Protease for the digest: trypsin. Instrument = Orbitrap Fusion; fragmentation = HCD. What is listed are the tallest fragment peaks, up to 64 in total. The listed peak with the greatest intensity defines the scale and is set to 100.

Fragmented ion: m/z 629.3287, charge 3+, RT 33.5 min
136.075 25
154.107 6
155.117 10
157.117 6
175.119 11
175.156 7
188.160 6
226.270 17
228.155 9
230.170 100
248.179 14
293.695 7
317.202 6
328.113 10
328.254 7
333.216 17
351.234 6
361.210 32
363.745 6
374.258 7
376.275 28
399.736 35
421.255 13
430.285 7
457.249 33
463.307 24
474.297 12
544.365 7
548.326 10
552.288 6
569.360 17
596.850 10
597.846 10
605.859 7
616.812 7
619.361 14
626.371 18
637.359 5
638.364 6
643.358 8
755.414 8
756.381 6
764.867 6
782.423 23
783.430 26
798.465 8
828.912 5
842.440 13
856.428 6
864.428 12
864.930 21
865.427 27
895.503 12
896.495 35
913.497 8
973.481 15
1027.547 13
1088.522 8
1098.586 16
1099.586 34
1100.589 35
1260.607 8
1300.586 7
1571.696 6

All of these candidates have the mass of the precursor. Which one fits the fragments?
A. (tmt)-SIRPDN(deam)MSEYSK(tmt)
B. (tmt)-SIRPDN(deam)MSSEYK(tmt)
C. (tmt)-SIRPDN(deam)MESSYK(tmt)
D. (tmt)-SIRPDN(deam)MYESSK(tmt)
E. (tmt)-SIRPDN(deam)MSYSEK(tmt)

Candidate A, (tmt)-SIRPDN(deam)MSEYSK(tmt). Totals of matched b and y ions: 16 for A, 13 for B, 14 for C, 13 for D and 13 for E.

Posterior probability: 99%
Peak annotations:
ion	m/z
y1+	376.275
y2+	463.307
y3+	626.371
y4+	755.414
y5+	842.440
y6+	973.481
y7+	1088.522
y9+	1300.586
b1+	317.202
b2+	430.285
b3++	293.695
b5+	798.465
b5++	399.736
b6+	913.497
b6++	457.249
b9+	1260.607
b3-NH3+	569.360
b4-H2O++	333.216
int. PDN(deam)	328.113
imm Y	136.075
intact tag	230.170